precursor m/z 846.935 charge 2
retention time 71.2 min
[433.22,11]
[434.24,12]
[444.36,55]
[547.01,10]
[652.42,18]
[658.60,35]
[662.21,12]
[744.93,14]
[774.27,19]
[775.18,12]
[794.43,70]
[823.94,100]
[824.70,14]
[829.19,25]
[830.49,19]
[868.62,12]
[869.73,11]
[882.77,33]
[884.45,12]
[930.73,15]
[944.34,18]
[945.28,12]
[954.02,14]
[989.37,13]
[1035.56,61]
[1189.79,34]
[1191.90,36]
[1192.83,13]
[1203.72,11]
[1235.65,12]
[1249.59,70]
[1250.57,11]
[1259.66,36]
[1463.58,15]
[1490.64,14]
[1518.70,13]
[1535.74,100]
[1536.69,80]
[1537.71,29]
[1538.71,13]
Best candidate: (tmtpro)-ELS(fo)EEDVDAVVR
ID confidence: very likely, 90%
Mods: a TMTpro tag on the N-terminus and formylation on S3
Formula: C65[13C]7H118N16[15N]2O28
Calculated monoisotopic mass: 1691.8538 Da
Protein: Amine sulfotransferase (Sult3a1, O35403)
Residues: 207-218
Neutral mass: 1691.855 Da
Peak labels:
m/z 434.24: b1
m/z 444.36: y4
m/z 658.60: y6
m/z 884.45: y8-H2O
m/z 1035.56: b6
m/z 1249.59: b8
m/z 1250.57: b8 iso1
m/z 1259.66: y11
m/z 1518.70: b11

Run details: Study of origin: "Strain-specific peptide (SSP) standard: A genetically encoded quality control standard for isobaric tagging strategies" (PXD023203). The biological material was derived from Mus musculus. Sample conditions: material: liver; mixed channels: liver from 8 mouse strains (129S1/SvImJ, A/J, C57BL/6J, CAST/EiJ, NOD/ShiLtJ, NZO/HlLtJ, PWK/PhJ, WSB/EiJ). The proteins were cleaved with trypsin. Mass spectrometer Orbitrap Eclipse, fragmentation CID. The fragment scans are low resolution (about ±0.5 m/z).